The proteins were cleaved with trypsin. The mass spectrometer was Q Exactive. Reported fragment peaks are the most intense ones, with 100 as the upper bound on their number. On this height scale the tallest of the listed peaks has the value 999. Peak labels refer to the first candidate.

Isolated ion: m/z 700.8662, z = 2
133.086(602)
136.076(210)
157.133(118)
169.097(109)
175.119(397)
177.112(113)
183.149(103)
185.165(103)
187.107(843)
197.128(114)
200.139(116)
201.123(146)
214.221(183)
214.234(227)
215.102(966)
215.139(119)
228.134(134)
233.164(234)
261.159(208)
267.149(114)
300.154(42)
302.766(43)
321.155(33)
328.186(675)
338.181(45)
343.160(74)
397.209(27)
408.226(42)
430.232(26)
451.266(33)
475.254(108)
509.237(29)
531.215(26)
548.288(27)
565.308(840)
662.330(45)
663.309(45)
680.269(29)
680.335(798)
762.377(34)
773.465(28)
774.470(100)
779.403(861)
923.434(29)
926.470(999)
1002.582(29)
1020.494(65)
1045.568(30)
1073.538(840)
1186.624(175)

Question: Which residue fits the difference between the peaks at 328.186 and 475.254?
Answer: Peak-to-peak difference 147.068; matches phenylalanine (F), residue mass 147.068.

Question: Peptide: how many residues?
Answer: 11 residues.

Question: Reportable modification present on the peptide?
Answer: No, there is none to report.

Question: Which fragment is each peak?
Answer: 175.119 -> y1, 338.181 -> y2, 451.266 -> y3, 565.308 -> y4, 680.335 -> y5, 779.403 -> y6, 926.470 -> y7, 1073.538 -> y8, 1186.624 -> y9, 215.102 -> b2, 328.186 -> b3, 475.254 -> b4, 321.155 -> y2-NH3, 662.330 -> y5-H2O, 663.309 -> y5-NH3, 762.377 -> y6-NH3, 187.107 -> a2, 200.139 -> internal NI-CO, 228.134 -> internal NI, 233.164 -> internal LF-CO, 261.159 -> internal LF, 343.160 -> internal DNI, 408.226 -> internal LFF, 509.237 -> internal FFVD, 136.076 -> Imm-Y

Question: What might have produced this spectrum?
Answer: DVLFFVDNIYR
Conf.: firm